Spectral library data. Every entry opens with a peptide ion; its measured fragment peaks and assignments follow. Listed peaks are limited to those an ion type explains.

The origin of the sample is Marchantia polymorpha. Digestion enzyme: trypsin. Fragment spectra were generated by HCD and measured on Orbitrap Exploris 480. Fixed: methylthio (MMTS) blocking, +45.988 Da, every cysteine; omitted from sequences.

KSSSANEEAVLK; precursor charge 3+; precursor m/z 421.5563
129.102 100 y1-18
130.086 42 y1-17
147.113 82 y1
199.107 82 b2-17
260.196 68 y2
300.156 13 internal EAV
359.264 21 y3
372.187 26 b4-18
390.199 22 b4
430.301 47 y4
443.223 11 b5-18
461.233 23 b5
559.345 16 y5
575.278 16 b6
688.386 11 y6
Reliability: 99%

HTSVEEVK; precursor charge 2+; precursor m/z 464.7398
129.102 100 y1-18
130.086 77 y1-17
147.113 93 y1
239.114 63 b2
246.181 34 y2
259.092 20 internal EE
455.735 71 precursor-18^2+
554.257 30 b5
665.288 57 b6-18
683.301 23 b6
690.369 25 y6
791.419 29 y7
Reliability: 99%

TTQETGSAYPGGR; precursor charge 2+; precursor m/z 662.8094
136.075 17 immonium Y
175.107 26 a2
185.092 47 b2-18
203.103 30 b2
230.113 23 internal TQ
258.108 21 internal QE
313.150 22 b3-18
369.188 40 y4-17
386.214 81 y4
549.276 20 y5
552.755 16 y11-18^2+
553.257 17 y11-18^2+ isotope
620.315 25 y6
707.343 29 y7
764.365 74 y8
865.414 100 y9
994.458 64 y10
1122.517 18 y11
Reliability: 99%